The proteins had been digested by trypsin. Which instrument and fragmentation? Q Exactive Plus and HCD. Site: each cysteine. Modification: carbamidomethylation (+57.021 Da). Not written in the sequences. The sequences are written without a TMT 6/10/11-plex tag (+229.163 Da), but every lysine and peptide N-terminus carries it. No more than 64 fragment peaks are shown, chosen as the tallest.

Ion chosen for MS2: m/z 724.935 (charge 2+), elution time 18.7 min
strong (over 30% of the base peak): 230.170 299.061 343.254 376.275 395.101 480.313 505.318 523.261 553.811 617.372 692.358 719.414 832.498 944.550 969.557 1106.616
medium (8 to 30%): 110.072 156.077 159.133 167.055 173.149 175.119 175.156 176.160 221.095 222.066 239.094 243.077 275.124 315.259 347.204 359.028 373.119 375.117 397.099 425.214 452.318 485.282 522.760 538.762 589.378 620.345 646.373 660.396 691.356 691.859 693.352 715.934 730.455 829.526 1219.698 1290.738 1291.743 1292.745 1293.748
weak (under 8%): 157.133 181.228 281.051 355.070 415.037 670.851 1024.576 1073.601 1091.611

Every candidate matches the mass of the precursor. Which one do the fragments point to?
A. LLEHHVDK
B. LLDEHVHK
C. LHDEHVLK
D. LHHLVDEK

Which one? D, LHHLVDEK. Matched fragment ions of the b and y series: 5 for A, 5 for B, 8 for C and 16 for D.

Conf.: very high
Peak assignments:
230.170	whole tag
505.318	y2
343.254	b1
480.313	b2
969.557	y6
832.498	y5
617.372	b3
719.414	y4
553.811	y7++
944.550	b6
376.275	y1
1106.616	y7
730.455	b4
620.345	y3
315.259	a1
715.934	precursor-H2O++
485.282	y6++
452.318	a2
110.072	H immonium
275.124	HH internal
829.526	b5
589.378	a3
1073.601	b7